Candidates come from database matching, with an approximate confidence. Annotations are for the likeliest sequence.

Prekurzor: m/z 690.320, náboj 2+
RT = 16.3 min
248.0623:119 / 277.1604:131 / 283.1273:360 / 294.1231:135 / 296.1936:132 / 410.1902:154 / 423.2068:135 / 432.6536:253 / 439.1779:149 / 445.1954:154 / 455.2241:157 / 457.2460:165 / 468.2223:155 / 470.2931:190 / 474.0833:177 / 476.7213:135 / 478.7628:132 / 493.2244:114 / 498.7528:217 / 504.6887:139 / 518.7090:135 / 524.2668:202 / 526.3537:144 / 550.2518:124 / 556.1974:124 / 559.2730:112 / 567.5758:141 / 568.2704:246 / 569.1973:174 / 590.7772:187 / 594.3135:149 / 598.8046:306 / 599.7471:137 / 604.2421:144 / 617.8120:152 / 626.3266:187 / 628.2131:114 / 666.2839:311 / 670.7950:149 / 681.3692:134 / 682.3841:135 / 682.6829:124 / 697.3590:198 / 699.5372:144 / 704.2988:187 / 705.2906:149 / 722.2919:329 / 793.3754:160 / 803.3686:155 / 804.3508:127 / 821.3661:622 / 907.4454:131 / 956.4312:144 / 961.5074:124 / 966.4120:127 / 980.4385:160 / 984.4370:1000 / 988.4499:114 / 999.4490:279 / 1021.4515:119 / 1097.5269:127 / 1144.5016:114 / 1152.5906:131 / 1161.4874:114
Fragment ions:
y2+	283.1273
y4+	559.2730
b4+	445.1954
b7+	722.2919
b8+	821.3661
b9+	984.4370
b10+	1097.5269
y6-H2O+	697.3590
y10-H2O+	1161.4874
b7-H2O+	704.2988
b8-H2O+	803.3686
b9-H2O+	966.4120
a8+	793.3754
a9+	956.4312
Top hit: TVDEGYGVYLTY
Reliability: 0.60
Alternatives: something unlisted [0.40]
Precursor neutral mass: 1378.625 Da

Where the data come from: Cleavage enzyme: trypsin. Acquisition details: instrument timsTOF Pro, fragmentation CID.